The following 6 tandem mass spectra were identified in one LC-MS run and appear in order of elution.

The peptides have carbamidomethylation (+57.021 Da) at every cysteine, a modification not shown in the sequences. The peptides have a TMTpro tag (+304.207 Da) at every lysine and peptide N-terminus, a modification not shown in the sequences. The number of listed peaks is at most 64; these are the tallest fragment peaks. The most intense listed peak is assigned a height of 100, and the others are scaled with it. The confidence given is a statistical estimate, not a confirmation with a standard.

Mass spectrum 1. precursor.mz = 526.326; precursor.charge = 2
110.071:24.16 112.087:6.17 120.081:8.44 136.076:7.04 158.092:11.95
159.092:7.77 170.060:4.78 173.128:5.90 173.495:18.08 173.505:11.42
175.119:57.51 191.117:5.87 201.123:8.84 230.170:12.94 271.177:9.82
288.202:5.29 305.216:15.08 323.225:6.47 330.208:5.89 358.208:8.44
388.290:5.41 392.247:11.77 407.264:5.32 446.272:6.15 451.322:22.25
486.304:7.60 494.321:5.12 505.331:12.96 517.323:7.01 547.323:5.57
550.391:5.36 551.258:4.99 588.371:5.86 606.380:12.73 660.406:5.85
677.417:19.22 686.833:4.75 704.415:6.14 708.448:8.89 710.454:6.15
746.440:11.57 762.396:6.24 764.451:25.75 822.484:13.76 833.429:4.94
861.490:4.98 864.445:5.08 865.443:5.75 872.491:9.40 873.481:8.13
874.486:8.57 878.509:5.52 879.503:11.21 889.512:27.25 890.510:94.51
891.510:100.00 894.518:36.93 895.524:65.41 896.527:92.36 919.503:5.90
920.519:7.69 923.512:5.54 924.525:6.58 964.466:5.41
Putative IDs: {"SITASLR": "secure"}
Elemental formula: C39[13C]7H83N11[15N]2O14 | Theoretical neutral mass: 1050.6358 Da | Bonds covered: 6 of 6 | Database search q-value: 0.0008 | Order not fixed by the main ion series: none
Ions assigned:
| m/z | ion |
|---|---|
| 112.087 | R-NH3 immonium |
| 158.092 | y1-NH3 |
| 175.119 | y1 |
| 271.177 | y2-NH3 |
| 288.202 | y2 |
| 305.216 | cleaved tag |
| 358.208 | y3-NH3 |
| 392.247 | b1 |
| 446.272 | y4 |
| 505.331 | b2 |
| 517.323 | precursor-H2O++ |
| 547.323 | y5 |
| 588.371 | b3-H2O |
| 606.380 | b3 |
| 660.406 | y6 |
| 677.417 | b4 |
| 746.440 | b5-H2O |
| 764.451 | b5 |

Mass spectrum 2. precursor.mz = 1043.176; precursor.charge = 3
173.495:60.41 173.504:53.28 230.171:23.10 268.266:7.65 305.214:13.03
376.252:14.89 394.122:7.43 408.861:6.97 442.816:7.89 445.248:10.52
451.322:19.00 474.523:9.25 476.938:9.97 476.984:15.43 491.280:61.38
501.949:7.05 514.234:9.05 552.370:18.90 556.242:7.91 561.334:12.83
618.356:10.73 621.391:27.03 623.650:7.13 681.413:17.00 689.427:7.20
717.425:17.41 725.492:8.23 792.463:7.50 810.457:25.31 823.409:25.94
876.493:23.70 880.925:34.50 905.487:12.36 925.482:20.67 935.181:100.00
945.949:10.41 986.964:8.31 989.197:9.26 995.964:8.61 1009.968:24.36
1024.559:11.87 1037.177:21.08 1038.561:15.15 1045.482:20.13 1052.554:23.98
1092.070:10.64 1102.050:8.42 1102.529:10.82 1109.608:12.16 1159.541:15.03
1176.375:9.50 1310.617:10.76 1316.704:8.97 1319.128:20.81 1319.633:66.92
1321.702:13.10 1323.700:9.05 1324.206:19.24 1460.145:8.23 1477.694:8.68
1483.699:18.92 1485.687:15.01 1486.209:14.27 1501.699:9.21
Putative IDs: {"AN(deam)GNARPETVTNDDEEALDEETK": "secure"}
Elemental formula: C116[13C]14H209N31[15N]4O53 | Theoretical neutral mass: 3126.5086 Da | Bonds covered: 12 of 22 | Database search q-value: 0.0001 | Protein's organism: Mus musculus | Order not fixed by the main ion series: G3-R6, P7-D13
Ions assigned:
| m/z | ion |
|---|---|
| 305.214 | cleaved tag |
| 376.252 | b1 |
| 445.248 | b6++ |
| 451.322 | y1 |
| 491.280 | b2 |
| 552.370 | y2 |
| 681.413 | y3 |
| 810.457 | y4 |
| 823.409 | b13++ |
| 880.925 | b14++ |
| 925.482 | y5 |
| 1009.968 | b16++ |
| 1037.177 | precursor-H2O+++ |
| 1038.561 | y6 |
| 1045.482 | b17++ |
| 1109.608 | y7 |
| 1159.541 | b19++ |
| 1310.617 | y21-NH3++ |
| 1319.128 | y21++ |

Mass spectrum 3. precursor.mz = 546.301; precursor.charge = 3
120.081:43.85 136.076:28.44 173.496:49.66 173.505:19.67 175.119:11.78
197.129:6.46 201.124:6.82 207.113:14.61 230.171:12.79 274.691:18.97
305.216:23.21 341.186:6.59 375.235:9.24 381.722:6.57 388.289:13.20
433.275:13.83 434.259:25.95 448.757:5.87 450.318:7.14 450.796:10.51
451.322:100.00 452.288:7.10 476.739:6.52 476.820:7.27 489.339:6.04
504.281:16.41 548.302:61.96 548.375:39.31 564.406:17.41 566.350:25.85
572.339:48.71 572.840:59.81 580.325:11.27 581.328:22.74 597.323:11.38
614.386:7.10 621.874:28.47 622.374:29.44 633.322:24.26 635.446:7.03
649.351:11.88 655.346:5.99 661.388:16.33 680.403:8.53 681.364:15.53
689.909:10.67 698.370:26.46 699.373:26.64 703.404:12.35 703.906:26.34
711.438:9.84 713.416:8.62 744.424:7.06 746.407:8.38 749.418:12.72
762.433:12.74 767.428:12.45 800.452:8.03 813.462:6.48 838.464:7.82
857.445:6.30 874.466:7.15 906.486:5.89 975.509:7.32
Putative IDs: {"QDITQLEESIR at M+1": "secure"}
Elemental formula: C63[13C]7H119N17[15N]2O25 | Theoretical neutral mass: 1634.8800 Da | Bonds covered: 9 of 10 | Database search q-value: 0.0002 | Protein's organism: Mus musculus | Order not fixed by the main ion series: S9-I10
Ions assigned:
| m/z | ion |
|---|---|
| 175.119 | y1 |
| 305.216 | cleaved tag |
| 375.235 | y3 |
| 433.275 | b1 |
| 504.281 | y4 |
| 548.302 | b2 |
| 633.322 | y5 |
| 661.388 | b3 |
| 744.424 | b4-H2O |
| 746.407 | y6 |
| 762.433 | b4 |
| 857.445 | y7-NH3 |
| 874.466 | y7 |
| 975.509 | y8 |

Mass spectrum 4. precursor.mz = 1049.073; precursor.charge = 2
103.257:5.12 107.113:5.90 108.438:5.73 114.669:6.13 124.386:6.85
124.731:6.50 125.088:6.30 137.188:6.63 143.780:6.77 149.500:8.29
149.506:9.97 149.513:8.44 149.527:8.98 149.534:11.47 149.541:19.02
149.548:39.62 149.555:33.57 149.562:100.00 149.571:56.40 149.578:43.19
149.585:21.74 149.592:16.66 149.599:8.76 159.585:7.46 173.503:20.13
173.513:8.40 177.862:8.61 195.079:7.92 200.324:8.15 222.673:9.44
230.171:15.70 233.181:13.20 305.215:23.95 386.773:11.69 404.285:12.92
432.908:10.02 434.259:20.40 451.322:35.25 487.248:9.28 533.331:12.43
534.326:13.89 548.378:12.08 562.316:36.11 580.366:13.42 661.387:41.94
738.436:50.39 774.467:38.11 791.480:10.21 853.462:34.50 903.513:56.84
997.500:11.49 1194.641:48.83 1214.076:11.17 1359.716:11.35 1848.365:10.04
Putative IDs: {"EQVLEPMLN(deam)GTEK": "secure"}
Elemental formula: C79[13C]14H155N17[15N]4O30S | Theoretical neutral mass: 2096.1321 Da | Bonds covered: 9 of 12 | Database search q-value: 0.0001 | Protein's organism: Mus musculus | Order not fixed by the main ion series: P6-L8, G10-T11
Ions assigned:
| m/z | ion |
|---|---|
| 305.215 | cleaved tag |
| 434.259 | b1 |
| 451.322 | y1 |
| 534.326 | a2 |
| 562.316 | b2 |
| 580.366 | y2 |
| 661.387 | b3 |
| 738.436 | y4 |
| 774.467 | b4 |
| 853.462 | y5 |
| 903.513 | b5 |
| 1194.641 | y8 |
| 1359.716 | b9 |

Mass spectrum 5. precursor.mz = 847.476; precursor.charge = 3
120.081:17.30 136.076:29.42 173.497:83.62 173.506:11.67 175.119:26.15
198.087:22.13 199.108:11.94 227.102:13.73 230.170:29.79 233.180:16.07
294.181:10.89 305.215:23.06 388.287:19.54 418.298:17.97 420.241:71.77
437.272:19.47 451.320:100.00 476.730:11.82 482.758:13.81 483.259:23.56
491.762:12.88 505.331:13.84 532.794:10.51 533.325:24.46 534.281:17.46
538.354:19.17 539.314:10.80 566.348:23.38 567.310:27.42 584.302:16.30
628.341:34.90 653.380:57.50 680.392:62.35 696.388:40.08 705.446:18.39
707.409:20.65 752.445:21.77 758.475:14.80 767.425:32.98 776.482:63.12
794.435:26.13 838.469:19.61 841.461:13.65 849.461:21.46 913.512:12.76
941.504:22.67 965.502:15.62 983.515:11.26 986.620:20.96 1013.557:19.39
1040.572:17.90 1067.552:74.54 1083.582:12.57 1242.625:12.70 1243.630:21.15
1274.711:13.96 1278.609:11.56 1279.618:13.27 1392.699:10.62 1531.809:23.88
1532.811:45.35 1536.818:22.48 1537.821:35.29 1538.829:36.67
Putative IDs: {"LSLSAPLTTNGLPESTDSK at M+1": "secure"}
Elemental formula: C98[13C]14H189N23[15N]4O38 | Theoretical neutral mass: 2538.4038 Da | Bonds covered: 10 of 18 | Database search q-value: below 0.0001 | Protein's organism: Mus musculus | Order not fixed by the main ion series: L3-S4, P6-L7, T8-L12, P13-E14, S15-T16
Ions assigned:
| m/z | ion |
|---|---|
| 305.215 | cleaved tag |
| 418.298 | b1 |
| 451.320 | y1 |
| 505.331 | b2 |
| 534.281 | y7++ |
| 538.354 | y2 |
| 584.302 | internal-PLTTNG |
| 653.380 | y3 |
| 705.446 | b4 |
| 758.475 | b5-H2O |
| 776.482 | b5 |
| 841.461 | y5 |
| 986.620 | b7 |
| 1067.552 | y7 |

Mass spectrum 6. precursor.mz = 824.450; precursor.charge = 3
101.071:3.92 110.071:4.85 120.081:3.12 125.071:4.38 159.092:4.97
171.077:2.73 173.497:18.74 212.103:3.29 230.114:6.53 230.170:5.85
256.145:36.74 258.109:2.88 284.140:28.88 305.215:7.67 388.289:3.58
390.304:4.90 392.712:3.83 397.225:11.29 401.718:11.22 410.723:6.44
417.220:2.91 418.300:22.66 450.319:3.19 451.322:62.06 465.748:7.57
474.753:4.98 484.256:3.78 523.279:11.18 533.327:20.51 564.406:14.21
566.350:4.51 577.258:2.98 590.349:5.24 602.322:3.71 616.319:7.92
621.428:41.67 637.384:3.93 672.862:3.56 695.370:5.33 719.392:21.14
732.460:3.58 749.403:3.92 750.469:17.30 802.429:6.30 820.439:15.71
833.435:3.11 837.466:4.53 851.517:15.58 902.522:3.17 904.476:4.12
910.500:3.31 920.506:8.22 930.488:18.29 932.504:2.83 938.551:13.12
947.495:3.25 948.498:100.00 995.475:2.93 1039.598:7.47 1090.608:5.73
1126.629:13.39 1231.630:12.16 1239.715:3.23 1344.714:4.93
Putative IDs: {"IN(deam)GETQPWLSTSTEGLK at M+1": "probable"}
Elemental formula: C97[13C]14H178N22[15N]4O36 | Theoretical neutral mass: 2469.3248 Da | Bonds covered: 15 of 16 | Protein's organism: Mus musculus | Order not fixed by the main ion series: P7-W8
Ions assigned:
| m/z | ion |
|---|---|
| 101.071 | Q immonium |
| 159.092 | W immonium |
| 212.103 | internal-TQ-H2O |
| 230.114 | internal-TQ |
| 256.145 | internal-PW-CO |
| 284.140 | internal-PW |
| 305.215 | cleaved tag |
| 390.304 | a1 |
| 397.225 | internal-PWL |
| 418.300 | b1 |
| 451.322 | y1 |
| 484.256 | internal-PWLS |
| 533.327 | b2 |
| 564.406 | y2 |
| 590.349 | b3 |
| 621.428 | y3 |
| 719.392 | b4 |
| 732.460 | y4-H2O |
| 750.469 | y4 |
| 802.429 | b5-H2O |
| 820.439 | b5 |
| 851.517 | y5 |
| 920.506 | a6 |
| 930.488 | b6-H2O |
| 938.551 | y6 |
| 948.498 | b6 |
| 1039.598 | y7 |
| 1126.629 | y8 |
| 1231.630 | b8 |
| 1239.715 | y9 |
| 1344.714 | b9 |

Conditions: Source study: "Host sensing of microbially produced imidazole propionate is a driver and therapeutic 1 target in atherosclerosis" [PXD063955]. Sample from Mus musculus. Peptides were generated by digestion with trypsin. Data were collected with HCD fragmentation on Orbitrap Fusion.